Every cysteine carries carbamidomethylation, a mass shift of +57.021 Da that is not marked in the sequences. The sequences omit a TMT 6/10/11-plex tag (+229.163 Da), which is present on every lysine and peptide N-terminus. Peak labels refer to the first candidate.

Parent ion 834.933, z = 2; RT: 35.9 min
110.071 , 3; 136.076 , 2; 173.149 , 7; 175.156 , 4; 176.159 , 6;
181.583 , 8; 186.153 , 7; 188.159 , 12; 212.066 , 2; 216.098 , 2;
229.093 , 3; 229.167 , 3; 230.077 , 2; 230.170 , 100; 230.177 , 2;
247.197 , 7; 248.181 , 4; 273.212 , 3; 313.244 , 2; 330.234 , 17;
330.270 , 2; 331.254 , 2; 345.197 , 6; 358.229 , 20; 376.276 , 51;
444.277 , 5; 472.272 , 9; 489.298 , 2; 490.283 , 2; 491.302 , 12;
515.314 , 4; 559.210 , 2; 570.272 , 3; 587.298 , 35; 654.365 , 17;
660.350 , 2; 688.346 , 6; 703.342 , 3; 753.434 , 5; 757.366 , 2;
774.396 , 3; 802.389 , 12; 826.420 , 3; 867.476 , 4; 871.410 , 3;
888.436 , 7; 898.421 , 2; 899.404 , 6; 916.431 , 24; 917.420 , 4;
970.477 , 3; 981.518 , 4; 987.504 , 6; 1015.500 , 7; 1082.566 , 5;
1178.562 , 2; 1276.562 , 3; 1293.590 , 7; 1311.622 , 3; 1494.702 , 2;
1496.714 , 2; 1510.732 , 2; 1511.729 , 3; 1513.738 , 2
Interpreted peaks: 136.076: imm(Y) | 216.098: internal TN | 229.093: internal NN | 230.077: internal ND | 230.170: intact tag | 330.234: a1 | 358.229: b1 | 376.276: y1 | 444.277: a2 | 472.272: b2 | 491.302: y2 | 570.272: b3-NH3 | 587.298: b3 | 654.365: y3 | 660.350: a4 | 688.346: b4 | 753.434: y4 | 774.396: a5 | 802.389: b5 | 826.420: precursor-NH3^2 | 867.476: y5 | 888.436: a6 | 898.421: b6-H2O | 899.404: b6-NH3 | 916.431: b6 | 981.518: y6 | 987.504: a7 | 1015.500: b7 | 1082.566: y7 | 1178.562: b8 | 1276.562: b9-NH3 | 1293.590: b9
Likeliest peptide: QNDTNNVYDK (high, 99%)
PTMs: only the fixed ones
Chemical formula: C65[13C]8H115N17[15N]2O25
Theoretical neutral mass: 1667.8521 Da
Matched intensity: 76%
Bond coverage: 9 of 9
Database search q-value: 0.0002
Species: Plasmodium falciparum
Neutral mass: 1667.851 Da
Order taken from the database: none

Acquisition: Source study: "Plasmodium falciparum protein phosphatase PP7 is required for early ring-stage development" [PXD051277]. In terms of species, the sample is from Plasmodium falciparum 3D7. Conditions of this sample: strain: 3D7 DiCre PP7-HA:loxP; material: schizonts (saponin-lysed parasite pellet); medium: RPMI 1640 with Albumax II in human erythrocytes; extract: SMOAC phosphopeptide enrichment, basic reversed-phase fractionation; tmt channels: vehicle (DMSO) vs rapamycin-induced PP7 disruption, 5 each; fraction: fraction 4. Cleaved with trypsin. The mass spectrometer used was Orbitrap Eclipse, with HCD as the fragmentation method.